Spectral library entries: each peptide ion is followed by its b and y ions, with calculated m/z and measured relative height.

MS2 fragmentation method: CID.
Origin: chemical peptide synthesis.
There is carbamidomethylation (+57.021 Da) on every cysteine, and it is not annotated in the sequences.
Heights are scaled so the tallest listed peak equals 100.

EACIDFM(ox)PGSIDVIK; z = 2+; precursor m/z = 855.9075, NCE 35
{260.197, 1} <y2>,
{359.265, 2} <y3>,
{361.118, 5} <b3>,
{474.202, 10} <b4>,
{587.376, 5} <y5>,
{589.229, 3} <b5>,
{674.408, 4} <y6>,
{675.852, 2} <y12(2+)>,
{731.430, 3} <y7>,
{736.297, 6} <b6>,
{755.868, 16} <y13(2+)>,
{828.483, 100} <y8>,
{883.332, 22} <b7>,
{975.518, 26} <y9>,
{1037.407, 2} <b9>,
{1122.586, 18} <y10>,
{1124.439, 3} <b10>,
{1237.523, 34} <b11>,
{1350.697, 8} <y12>,
{1352.550, 2} <b12>,
{1451.618, 4} <b13>,
{1564.702, 5} <b14>

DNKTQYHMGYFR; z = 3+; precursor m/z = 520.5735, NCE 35
{175.119, 12} <y1>,
{230.077, 12} <b2>,
{322.187, 8} <y2>,
{358.172, 4} <b3>,
{405.689, 36} <y6(2+)>,
{444.204, 36} <b7(2+)>,
{459.220, 12} <b4>,
{485.251, 28} <y3>,
{487.221, 32} <y7(2+)>,
{509.724, 40} <b8(2+)>,
{542.272, 100} <y4>,
{551.250, 12} <y8(2+)>,
{587.278, 8} <b5>,
{601.774, 100} <y9(2+)>,
{665.822, 96} <y10(2+)>,
{673.313, 88} <y5>,
{693.301, 4} <b11(2+)>,
{750.342, 12} <b6>,
{810.372, 16} <y6>,
{973.435, 8} <y7>

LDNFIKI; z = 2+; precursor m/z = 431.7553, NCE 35
{132.102, 26} <y1>,
{229.118, 45} <b2>,
{260.197, 64} <y2>,
{317.700, 3} <y5(2+)>,
{343.161, 12} <b3>,
{366.208, 57} <b6(2+)>,
{373.281, 32} <y3>,
{375.213, 15} <y6(2+)>,
{490.230, 28} <b4>,
{520.349, 19} <y4>,
{603.314, 90} <b5>,
{634.392, 97} <y5>,
{731.409, 100} <b6>,
{749.419, 34} <y6>

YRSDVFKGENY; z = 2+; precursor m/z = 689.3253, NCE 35
{296.124, 17} <y2>,
{320.172, 7} <b2>,
{384.687, 2} <b6(2+)>,
{407.204, 3} <b3>,
{425.167, 3} <y3>,
{448.735, 7} <b7(2+)>,
{477.246, 6} <b8(2+)>,
{482.188, 7} <y4>,
{522.231, 70} <b4>,
{529.743, 5} <y9(2+)>,
{541.767, 49} <b9(2+)>,
{598.788, 34} <b10(2+)>,
{607.794, 65} <y10(2+)>,
{610.283, 32} <y5>,
{621.299, 49} <b5>,
{757.352, 21} <y6>,
{768.367, 71} <b6>,
{856.420, 27} <y7>,
{896.462, 100} <b7>,
{953.484, 8} <b8>,
{971.447, 3} <y8>,
{1058.479, 8} <y9>,
{1082.526, 34} <b9>

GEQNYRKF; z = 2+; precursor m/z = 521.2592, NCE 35
{166.086, 5} <y1>,
{187.071, 11} <b2>,
{294.181, 6} <y2>,
{315.130, 7} <b3>,
{364.198, 3} <y5(2+)>,
{374.672, 2} <b6(2+)>,
{428.227, 66} <y6(2+)>,
{429.173, 8} <b4>,
{438.720, 17} <b7(2+)>,
{450.282, 16} <y3>,
{492.749, 100} <y7(2+)>,
{592.236, 3} <b5>,
{613.346, 20} <y4>,
{727.389, 38} <y5>,
{748.337, 20} <b6>,
{855.447, 17} <y6>,
{876.432, 9} <b7>

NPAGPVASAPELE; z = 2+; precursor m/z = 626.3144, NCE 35
{212.103, 1} <b2>,
{261.145, 12} <y2>,
{283.140, 4} <b3>,
{340.162, 7} <b4>,
{437.214, 6} <b5>,
{487.240, 100} <y4>,
{536.283, 17} <b6>,
{558.277, 17} <y5>,
{607.320, 28} <b7>,
{645.309, 19} <y6>,
{694.352, 20} <b8>,
{716.346, 17} <y7>,
{765.389, 89} <b9>,
{815.415, 5} <y8>,
{862.442, 4} <b10>,
{912.467, 4} <y9>,
{969.489, 6} <y10>,
{991.484, 49} <b11>,
{1104.568, 26} <b12>

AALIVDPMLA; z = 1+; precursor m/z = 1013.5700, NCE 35
{369.250, 2} <b4>,
{431.232, 19} <y4>,
{468.318, 3} <b5>,
{546.259, 10} <y5>,
{583.345, 11} <b6>,
{645.328, 6} <y6>,
{680.398, 5} <b7>,
{758.412, 4} <y7>,
{811.438, 30} <b8>,
{871.496, 5} <y8>,
{924.522, 100} <b9>

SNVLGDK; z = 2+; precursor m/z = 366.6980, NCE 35
{147.113, 4} <y1>,
{202.082, 79} <b2>,
{262.140, 3} <y2>,
{266.160, 4} <y5(2+)>,
{301.151, 55} <b3>,
{319.161, 89} <y3>,
{323.182, 4} <y6(2+)>,
{414.235, 18} <b4>,
{432.245, 100} <y4>,
{471.256, 2} <b5>,
{531.314, 100} <y5>,
{586.283, 3} <b6>,
{645.357, 4} <y6>